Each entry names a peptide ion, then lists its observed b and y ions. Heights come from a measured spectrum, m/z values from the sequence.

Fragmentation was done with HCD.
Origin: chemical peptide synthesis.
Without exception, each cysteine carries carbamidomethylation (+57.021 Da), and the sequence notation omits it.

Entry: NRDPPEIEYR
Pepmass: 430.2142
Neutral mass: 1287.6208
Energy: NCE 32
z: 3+
m/z          Abund        Annotation
--------------------------------------
386.18       100          b3
483.23       91           b4
338.18       64           y2
709.33       61           b6
467.22       55           y3
580.31       55           y4
175.12       24           y1
271.15       11           b2
242.12       10           b4²⁺
806.40       8            y6
193.59       5            b3²⁺
290.65       4            b5²⁺
403.71       3            y6²⁺
355.17       2            b6²⁺
822.41       1            b7
452.23       1            y7²⁺
587.80       1            y9²⁺

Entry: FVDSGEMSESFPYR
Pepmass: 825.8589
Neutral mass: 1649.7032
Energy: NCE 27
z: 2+
m/z          Abund        Annotation
--------------------------------------
1404.57      100          y12
885.41       61           y7
1016.45      56           y8
435.24       54           y3
1289.55      42           y11
247.14       39           b2
1202.51      36           y10
362.17       27           b3
798.38       24           y6
669.34       24           y5
1145.49      20           y9
582.30       16           y4
635.27       13           b6
175.12       10           y1
449.20       9            b4
506.22       4            b5
766.31       4            b7
752.32       4            y13²⁺
338.18       3            y2

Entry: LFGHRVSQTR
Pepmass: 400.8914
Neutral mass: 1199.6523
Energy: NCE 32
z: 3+
m/z          Abund        Annotation
--------------------------------------
470.76       100          y8²⁺
544.29       98           y9²⁺
590.33       12           y5
175.12       11           y1
442.25       9            y7²⁺
491.26       6            y4
373.72       5            y6²⁺
611.34       2            b5
306.17       2            b5²⁺
261.16       2            b2
404.23       1            y3
276.17       1            y2
463.25       1            b8²⁺

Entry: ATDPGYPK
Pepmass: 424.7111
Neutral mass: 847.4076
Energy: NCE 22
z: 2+
m/z          Abund        Annotation
--------------------------------------
561.30       100          y5
676.33       66           y6
173.09       48           b2
244.17       31           y2
338.67       22           y6²⁺
147.11       20           y1
281.16       14           y5²⁺
605.26       13           b6
288.12       12           b3
777.38       7            y7
389.19       7            y7²⁺
702.31       5            b7

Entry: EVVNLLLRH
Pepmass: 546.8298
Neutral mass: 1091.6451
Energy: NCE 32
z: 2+
m/z          Abund        Annotation
--------------------------------------
765.47       100          y6
538.35       78           y4
864.54       74           y7
229.12       59           b2
651.43       42           y5
425.26       40           y3
156.08       33           y1
432.77       26           y7²⁺
312.18       21           y2
937.58       13           b8
383.24       10           y6²⁺
328.19       8            b3
555.31       7            b5
442.23       7            b4
482.31       5            y8²⁺
326.22       3            y5²⁺
963.61       2            y8
668.40       2            b6
269.68       1            y4²⁺